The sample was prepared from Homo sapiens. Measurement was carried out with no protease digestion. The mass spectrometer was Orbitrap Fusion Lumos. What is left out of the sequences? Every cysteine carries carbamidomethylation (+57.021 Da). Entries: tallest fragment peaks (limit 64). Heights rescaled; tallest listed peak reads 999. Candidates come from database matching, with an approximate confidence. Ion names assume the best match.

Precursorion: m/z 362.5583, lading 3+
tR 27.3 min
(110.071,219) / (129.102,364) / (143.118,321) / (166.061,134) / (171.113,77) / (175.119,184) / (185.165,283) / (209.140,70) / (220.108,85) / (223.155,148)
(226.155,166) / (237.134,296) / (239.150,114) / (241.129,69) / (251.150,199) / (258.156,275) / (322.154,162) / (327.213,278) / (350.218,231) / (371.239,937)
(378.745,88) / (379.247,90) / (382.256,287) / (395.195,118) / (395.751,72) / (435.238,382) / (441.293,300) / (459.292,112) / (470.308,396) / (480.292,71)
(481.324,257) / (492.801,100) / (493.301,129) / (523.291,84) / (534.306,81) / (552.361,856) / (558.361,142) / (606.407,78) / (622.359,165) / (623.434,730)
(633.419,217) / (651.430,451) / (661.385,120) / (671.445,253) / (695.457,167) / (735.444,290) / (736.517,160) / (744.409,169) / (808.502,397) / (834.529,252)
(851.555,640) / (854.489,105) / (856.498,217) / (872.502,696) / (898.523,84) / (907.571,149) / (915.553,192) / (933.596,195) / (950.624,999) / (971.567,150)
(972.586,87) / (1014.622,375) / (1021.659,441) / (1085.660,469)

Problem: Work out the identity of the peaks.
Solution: 950.624 y8-64, 371.239 y3-64, 552.361 b5, 623.434 a6, 851.555 y7-64, 1085.660 p, 651.430 b6, 470.308 y4-64, 435.238 y3, 1014.622 y8, 143.118 a2, 382.256 int. RPK, 327.213 b3, 258.156 y2-64, 481.324 int. VRPK, 633.419 b6-18, 915.553 y7, 175.119 y1, 695.457 y6-64, 322.154 y2, 898.523 y7-17, 534.306 y4, 171.113 b2

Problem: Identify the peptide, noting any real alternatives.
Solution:
- AVRPKVLM[Oxidation]R (99%)

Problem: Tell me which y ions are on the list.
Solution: y1, y2, y3, y4, y7 and y8.